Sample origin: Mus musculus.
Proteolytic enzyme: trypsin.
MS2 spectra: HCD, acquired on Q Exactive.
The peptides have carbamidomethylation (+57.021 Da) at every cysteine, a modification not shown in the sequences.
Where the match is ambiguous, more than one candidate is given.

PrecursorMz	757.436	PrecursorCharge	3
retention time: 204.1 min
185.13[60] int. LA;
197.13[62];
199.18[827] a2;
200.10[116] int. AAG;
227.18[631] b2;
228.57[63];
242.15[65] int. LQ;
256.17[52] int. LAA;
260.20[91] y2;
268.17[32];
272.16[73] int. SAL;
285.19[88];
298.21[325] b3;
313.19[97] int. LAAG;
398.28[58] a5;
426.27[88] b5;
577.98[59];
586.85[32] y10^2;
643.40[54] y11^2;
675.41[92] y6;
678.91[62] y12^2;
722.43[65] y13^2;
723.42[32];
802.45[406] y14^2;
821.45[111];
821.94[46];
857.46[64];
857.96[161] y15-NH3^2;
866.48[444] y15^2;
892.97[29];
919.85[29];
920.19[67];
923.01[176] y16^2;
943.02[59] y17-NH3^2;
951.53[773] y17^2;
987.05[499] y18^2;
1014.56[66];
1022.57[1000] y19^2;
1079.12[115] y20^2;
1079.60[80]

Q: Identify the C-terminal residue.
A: The residue is lysine (K).

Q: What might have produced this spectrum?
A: LLAAGLQCSALLLRDTSNLLK
Posterior probability: 99%
Alternative assignments: none

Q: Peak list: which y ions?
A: y2, y6, y10, y11, y12, y13, y14, y15, y16, y17, y18, y19 and y20.